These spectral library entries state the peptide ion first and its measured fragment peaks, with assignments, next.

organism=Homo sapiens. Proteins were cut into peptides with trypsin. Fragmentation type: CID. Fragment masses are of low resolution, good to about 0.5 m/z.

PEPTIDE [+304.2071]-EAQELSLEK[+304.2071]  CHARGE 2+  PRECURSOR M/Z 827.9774
moz=305.17; intensity=0.075
moz=388.22; intensity=0.062
moz=406.23; intensity=0.051; assignment=a1
moz=434.26; intensity=0.369; assignment=b1
moz=451.29; intensity=0.566; assignment=y1
moz=452.29; intensity=0.102; assignment=y1 M+1
moz=505.29; intensity=0.230; assignment=b2
moz=562.35; intensity=0.096; assignment=y2-H2O
moz=580.39; intensity=0.484; assignment=y2
moz=633.33; intensity=0.330; assignment=b3
moz=675.88; intensity=0.049
moz=693.46; intensity=0.353; assignment=y3
moz=694.45; intensity=0.064; assignment=y3 M+1
moz=713.40; intensity=0.051
moz=734.37; intensity=0.092; assignment=a4
moz=762.44; intensity=0.672; assignment=b4
moz=763.31; intensity=0.092; assignment=b4 M+1
moz=780.48; intensity=0.785; assignment=y4
moz=781.42; intensity=0.154; assignment=y4 M+1
moz=796.34; intensity=0.052
moz=805.05; intensity=0.053
moz=810.36; intensity=0.080
moz=818.95; intensity=0.391; assignment=precursor-H2O^2
moz=819.43; intensity=0.234
moz=819.95; intensity=0.049
moz=847.54; intensity=0.082
moz=875.44; intensity=0.562; assignment=b5
moz=876.43; intensity=0.140; assignment=b5 M+1
moz=893.53; intensity=0.460; assignment=y5
moz=894.46; intensity=0.112; assignment=y5 M+1
moz=944.49; intensity=0.144; assignment=b6-H2O
moz=962.45; intensity=0.364; assignment=b6
moz=963.26; intensity=0.087; assignment=b6 M+1
moz=1004.59; intensity=0.073; assignment=y6-H2O
moz=1022.60; intensity=0.341; assignment=y6
moz=1023.65; intensity=0.065; assignment=y6 M+1
moz=1057.59; intensity=0.346; assignment=b7-H2O
moz=1058.54; intensity=0.063
moz=1075.58; intensity=0.229; assignment=b7
moz=1076.58; intensity=0.056; assignment=b7 M+1
moz=1133.57; intensity=0.085; assignment=y7-NH3
moz=1150.68; intensity=0.217; assignment=y7
moz=1151.58; intensity=0.064; assignment=y7 M+1
moz=1204.67; intensity=0.671; assignment=b8
moz=1205.62; intensity=0.151; assignment=b8 M+1
moz=1221.71; intensity=0.570; assignment=y8
moz=1222.66; intensity=0.177; assignment=y8 M+1
moz=1350.73; intensity=0.089
moz=1422.69; intensity=0.078
moz=1423.68; intensity=0.057
moz=1425.79; intensity=0.282
moz=1476.79; intensity=0.052
moz=1480.73; intensity=0.086
moz=1481.77; intensity=0.092
moz=1482.78; intensity=0.080
moz=1493.78; intensity=0.232
moz=1494.82; intensity=0.395
moz=1495.81; intensity=0.342
moz=1496.78; intensity=0.185
moz=1497.84; intensity=0.396
moz=1498.79; intensity=0.729
moz=1499.84; intensity=1.000
moz=1500.84; intensity=0.914
moz=1501.84; intensity=0.214
Confidence in the match: 99%